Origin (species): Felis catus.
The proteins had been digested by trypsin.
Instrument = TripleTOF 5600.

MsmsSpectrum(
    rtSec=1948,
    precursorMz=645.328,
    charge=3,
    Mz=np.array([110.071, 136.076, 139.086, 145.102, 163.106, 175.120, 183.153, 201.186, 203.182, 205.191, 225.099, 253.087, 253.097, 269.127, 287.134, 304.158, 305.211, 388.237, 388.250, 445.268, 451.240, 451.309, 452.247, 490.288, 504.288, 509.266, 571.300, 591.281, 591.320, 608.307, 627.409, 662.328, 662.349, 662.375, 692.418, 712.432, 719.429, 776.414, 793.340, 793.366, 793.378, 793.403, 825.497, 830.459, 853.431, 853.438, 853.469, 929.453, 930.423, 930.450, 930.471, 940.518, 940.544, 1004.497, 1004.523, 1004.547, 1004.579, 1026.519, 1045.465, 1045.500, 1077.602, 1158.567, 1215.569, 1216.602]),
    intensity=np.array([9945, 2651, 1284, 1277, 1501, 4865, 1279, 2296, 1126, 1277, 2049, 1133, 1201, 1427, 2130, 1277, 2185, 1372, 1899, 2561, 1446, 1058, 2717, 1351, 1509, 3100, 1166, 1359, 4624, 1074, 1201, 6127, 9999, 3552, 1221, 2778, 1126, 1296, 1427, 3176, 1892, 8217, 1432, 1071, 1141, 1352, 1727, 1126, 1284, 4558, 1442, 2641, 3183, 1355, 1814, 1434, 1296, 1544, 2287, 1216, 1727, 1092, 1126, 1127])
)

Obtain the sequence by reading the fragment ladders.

A precursor at m/z 645.328 with charge 3+ means a neutral mass of 1932.962 Da.

y ladder from the C-terminus, baseline water + proton = 19.018:
y1 175.120: +156.102 = R
y2 304.158: +129.038 = E
y? 591.320: +287.162 = a stretch that the mass alone does not identify
y? 662.349: +71.029 = A
y? 793.378: +131.029 = M
y? 930.450: +137.072 = H
y? 1045.465: +115.015 = D
y? 1158.567: +113.102 = L/I
y? 1215.569: +57.002 = G
From: last y ion; to: whole peptide (MH+); difference: 718.40 = a stretch that the mass alone does not identify

Here is the b series, read from the N-terminus and starting from a proton (1.007):
b1 452.247: +451.240 = M(+15.99) with the terminal +304.21
b2 509.266: +57.019 = G
b? 776.414: +267.148 = a stretch that the mass alone does not identify

Joining the ladders at b 509.266 and y 1215.569: 210.14 = tentatively L/I + P, order unknown

Combined: [+304.2054]-M[+15.9949]G{210.14}GLDHMA{287.162}ER. These steps give only the mass of each gap. Read L as L or I.

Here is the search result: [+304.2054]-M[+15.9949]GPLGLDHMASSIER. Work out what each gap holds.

210.14 = PL (calculated 210.137)
287.162 = SSI (calculated 287.148)
Calculated mass 1932.970 Da; observed 1932.962 Da.

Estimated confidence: 99%
Fragment annotation: 662.349: y6, 110.071: imm H, 175.120: y1, 591.320: y5, 930.450: y8, 509.266: b2, 712.432: b5-CH4SO, 452.247: b1, 445.268: b2-CH4SO, 1045.465: y9, 305.211: whole tag, 287.134: y2-NH3, 793.378: y7, 1077.602: b8-CH4SO, 1004.547: b7, 776.414: b5, 304.158: y2, 571.300: b8++, 1215.569: y11, 1158.567: y10